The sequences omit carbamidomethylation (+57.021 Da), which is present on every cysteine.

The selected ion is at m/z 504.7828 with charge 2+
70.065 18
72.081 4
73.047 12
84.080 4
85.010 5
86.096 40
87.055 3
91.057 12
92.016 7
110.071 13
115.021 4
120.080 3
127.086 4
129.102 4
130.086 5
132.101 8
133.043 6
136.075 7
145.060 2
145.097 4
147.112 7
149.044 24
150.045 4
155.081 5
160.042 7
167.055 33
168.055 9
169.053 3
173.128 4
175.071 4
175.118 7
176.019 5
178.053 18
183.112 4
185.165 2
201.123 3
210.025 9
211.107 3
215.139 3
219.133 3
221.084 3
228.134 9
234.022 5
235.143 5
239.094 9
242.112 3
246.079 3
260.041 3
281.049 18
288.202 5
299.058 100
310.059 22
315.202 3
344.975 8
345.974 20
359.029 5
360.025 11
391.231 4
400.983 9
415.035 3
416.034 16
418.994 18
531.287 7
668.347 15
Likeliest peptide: LNIHNELR
Assignment confidence: 0.65
Lower-ranked matches: anything else (confidence 0.35)
Neutral mass: 1007.551 Da
What each peak is: 86.096 imm L/I, 668.347 y5, 110.071 imm H, 228.134 b2, 531.287 y4, 175.118 y1, 288.202 y2, 87.055 imm N, 211.107 b2-NH3

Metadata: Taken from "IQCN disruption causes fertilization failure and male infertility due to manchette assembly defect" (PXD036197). Sample: Mus musculus. Experimental condition: strain: C57BL/6J; material: testis; time: 8 weeks of age; extract: calmodulin immunoprecipitation eluate. The proteins were cleaved with trypsin. The mass spectrometer used for acquisition was Q Exactive HF. The peak lists were processed by MaxQuant, which moves fragments of known charge to their 1+ m/z.